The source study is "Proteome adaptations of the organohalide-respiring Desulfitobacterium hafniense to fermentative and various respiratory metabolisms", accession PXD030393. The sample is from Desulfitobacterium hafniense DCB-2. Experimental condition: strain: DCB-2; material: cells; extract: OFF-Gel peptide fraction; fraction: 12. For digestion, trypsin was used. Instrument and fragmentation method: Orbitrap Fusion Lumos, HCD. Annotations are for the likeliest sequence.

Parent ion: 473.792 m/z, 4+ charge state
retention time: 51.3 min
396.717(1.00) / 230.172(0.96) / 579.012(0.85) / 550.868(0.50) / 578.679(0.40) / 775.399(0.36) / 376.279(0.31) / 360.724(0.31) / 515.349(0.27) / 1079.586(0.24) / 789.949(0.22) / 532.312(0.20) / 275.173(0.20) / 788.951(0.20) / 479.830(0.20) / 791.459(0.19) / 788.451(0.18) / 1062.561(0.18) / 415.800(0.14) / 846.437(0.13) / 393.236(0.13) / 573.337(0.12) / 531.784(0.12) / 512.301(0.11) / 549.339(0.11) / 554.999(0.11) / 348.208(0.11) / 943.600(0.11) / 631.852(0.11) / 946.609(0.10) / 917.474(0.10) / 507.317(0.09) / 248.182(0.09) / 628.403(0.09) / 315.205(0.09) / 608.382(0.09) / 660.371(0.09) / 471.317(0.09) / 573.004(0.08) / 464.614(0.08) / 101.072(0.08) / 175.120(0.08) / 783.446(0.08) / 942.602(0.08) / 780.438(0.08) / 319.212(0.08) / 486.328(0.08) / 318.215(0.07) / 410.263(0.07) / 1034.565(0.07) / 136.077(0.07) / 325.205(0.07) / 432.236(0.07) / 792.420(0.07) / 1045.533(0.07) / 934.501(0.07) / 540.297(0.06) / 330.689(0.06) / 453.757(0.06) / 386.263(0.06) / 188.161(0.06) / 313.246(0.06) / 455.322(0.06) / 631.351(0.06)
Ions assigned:
* 396.717 = b_4^2+
* 230.172 = cleaved tag
* 550.868 = y_6^2+
* 775.399 = b_4-NH3
* 376.279 = y_1
* 515.349 = y_5^2+
* 532.312 = b_2-NH3
* 275.173 = b_2^2+
* 479.830 = y_4^2+
* 1062.561 = b_7
* 415.800 = y_3^2+
* 846.437 = b_5-NH3
* 393.236 = b_1
* 531.784 = b_7^2+
* 549.339 = b_2
* 917.474 = b_6-NH3
* 628.403 = internal AAQK[TMT6plex]
* 608.382 = y_7^2+
* 660.371 = b_3-NH3
* 471.317 = y_4-NH3^2+
* 101.072 = imm Q
* 486.328 = internal QK[TMT6plex]
* 1034.565 = a_7
* 136.077 = imm Y
* 432.236 = b_5^2+
* 792.420 = b_4
* 1045.533 = b_7-NH3
* 934.501 = b_6
* 330.689 = b_3-NH3^2+
* 455.322 = y_2-H2O
Possible identities:
1) [TMT6plex]-YRQDAAQK[TMT6plex]PK[TMT6plex] (prob. 99%)
Modified residues: a TMT 6/10/11-plex tag on the N-terminus, a TMT 6/10/11-plex tag on K8 and a TMT 6/10/11-plex tag on K10; Theoretical neutral mass: 1891.1248 Da; Explained intensity: 55%; From protein: Uncharacterized protein (Dhaf_0629, B8FV49); Taxon: Desulfitobacterium hafniense; Measured neutral mass: 1891.139 Da; Order taken from the database: K8-P9